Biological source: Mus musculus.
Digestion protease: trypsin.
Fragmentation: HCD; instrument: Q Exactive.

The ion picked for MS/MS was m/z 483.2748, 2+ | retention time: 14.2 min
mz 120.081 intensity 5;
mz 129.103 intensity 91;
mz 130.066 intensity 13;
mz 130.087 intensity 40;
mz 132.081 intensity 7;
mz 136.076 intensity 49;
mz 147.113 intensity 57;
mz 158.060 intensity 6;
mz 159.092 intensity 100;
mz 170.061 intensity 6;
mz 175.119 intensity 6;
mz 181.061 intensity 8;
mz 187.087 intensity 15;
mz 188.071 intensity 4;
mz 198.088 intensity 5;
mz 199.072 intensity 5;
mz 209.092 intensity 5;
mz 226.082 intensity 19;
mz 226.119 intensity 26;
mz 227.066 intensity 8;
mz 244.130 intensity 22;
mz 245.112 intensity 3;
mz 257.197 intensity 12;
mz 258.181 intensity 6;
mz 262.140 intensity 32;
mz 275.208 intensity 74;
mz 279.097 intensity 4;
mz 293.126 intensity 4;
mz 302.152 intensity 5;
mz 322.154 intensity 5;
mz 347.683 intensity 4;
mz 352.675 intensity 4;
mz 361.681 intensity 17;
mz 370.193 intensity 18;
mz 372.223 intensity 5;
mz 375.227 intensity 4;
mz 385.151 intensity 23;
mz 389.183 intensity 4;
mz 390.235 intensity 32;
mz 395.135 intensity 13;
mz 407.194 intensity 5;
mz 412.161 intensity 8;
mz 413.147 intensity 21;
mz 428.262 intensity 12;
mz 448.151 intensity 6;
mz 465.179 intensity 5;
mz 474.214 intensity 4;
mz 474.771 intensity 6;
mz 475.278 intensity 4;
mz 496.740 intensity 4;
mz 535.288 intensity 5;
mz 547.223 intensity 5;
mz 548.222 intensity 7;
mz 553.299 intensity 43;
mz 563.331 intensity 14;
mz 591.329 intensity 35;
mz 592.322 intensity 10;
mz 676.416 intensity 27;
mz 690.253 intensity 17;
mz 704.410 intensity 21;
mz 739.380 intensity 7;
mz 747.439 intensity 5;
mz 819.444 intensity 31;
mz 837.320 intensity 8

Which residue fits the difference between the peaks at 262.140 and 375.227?
The gap comes to 113.087. The residue that fits is leucine or isoleucine (L/I), residue mass 113.084.

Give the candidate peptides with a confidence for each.
WLKYLDK (very likely, 95%)

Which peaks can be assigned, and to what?
m/z 147.113: y1
m/z 262.140: y2
m/z 375.227: y3
m/z 390.235: y6++
m/z 428.262: b3
m/z 591.329: b4
m/z 704.410: b5
m/z 819.444: b6
m/z 129.103: y1-H2O
m/z 130.087: y1-NH3
m/z 244.130: y2-H2O
m/z 245.112: y2-NH3
m/z 563.331: a4
m/z 676.416: a5
m/z 474.771: parent-NH3++
m/z 136.076: imm. Y
m/z 159.092: imm. W